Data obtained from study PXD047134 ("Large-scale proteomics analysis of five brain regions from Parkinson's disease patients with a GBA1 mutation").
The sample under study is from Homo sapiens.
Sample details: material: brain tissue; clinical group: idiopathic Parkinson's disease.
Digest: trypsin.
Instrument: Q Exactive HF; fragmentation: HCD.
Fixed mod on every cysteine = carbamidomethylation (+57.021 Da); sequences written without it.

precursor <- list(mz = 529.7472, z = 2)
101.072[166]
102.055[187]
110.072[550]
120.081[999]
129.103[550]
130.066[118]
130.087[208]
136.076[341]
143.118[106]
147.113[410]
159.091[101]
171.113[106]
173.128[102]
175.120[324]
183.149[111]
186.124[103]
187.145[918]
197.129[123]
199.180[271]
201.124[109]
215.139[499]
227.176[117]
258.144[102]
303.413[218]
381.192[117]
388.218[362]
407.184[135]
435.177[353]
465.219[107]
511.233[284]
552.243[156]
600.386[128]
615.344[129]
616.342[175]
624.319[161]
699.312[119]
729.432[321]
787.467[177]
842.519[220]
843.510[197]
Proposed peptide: (pyro)-QWHLGCFK
Certainty: 99%
Mods: cyclisation to pyroglutamate on the N-terminus
Formula: C50H67N13O11S
Precursor error: -0.5 ppm
Bonds covered: 4 of 7
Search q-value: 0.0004
Protein match: Actin-binding LIM protein 1 (ABLIM1, O14639)
Residues: 245-252
Peaks accounted for: 101.072 -> Imm-Q; 110.072 -> Imm-H; 120.081 -> Imm-F; 129.103 -> y(1)-H2O; 130.087 -> y(1)-NH3; 147.113 -> y(1); 159.091 -> Imm-W; 381.192 -> y(6)²⁺; 407.184 -> a(3); 435.177 -> b(3); 511.233 -> y(4); 624.319 -> y(5)